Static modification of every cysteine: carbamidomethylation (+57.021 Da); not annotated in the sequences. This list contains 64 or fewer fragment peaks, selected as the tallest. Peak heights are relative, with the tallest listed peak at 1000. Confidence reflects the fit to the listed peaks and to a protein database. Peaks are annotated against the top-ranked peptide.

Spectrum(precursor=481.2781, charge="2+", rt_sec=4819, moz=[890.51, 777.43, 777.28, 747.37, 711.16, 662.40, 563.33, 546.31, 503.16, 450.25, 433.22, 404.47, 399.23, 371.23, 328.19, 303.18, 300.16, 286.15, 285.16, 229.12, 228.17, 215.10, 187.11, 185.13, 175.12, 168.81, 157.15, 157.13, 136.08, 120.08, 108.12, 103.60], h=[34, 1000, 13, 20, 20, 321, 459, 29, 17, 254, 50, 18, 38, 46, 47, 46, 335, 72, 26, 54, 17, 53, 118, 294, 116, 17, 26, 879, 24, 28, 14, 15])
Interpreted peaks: {"120.08": "Imm-F", "157.13": "a2", "175.12": "y1", "185.13": "b2", "187.11": "int DV-CO", "215.10": "int DV", "229.12": "int LD", "285.16": "y2-H2O", "286.15": "y2-NH3", "300.16": "b3", "303.18": "y2", "328.19": "int LDV", "371.23": "a4", "399.23": "b4", "433.22": "y3-NH3", "450.25": "y3", "546.31": "y4-NH3", "563.33": "y4", "662.40": "y5", "777.43": "y6", "890.51": "y7"}
Rank 1: ALDVLFQR
Estimated confidence: confident, 99%
Modified residues: none | Error: +2.5 ppm | Explained intensity: 96% | Cleavages seen: 7 of 7 | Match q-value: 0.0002 | Protein: PCI domain-containing protein (RvY_16033-1, A0A1D1W4U8) | Location: 407-414 | Protein's organism: Ramazzottius varieornatus | Neutral mass: 960.542 Da | Residues the ladder does not order: none

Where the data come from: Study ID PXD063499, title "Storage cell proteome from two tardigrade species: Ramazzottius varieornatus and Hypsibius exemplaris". The study covers Ramazzottius varieornatus and Hypsibius exemplaris. The sample: material: storage cells; treatment: starved 48 h. The peptides result from digestion with trypsin. Which instrument and fragmentation? Orbitrap Exploris 480 and HCD.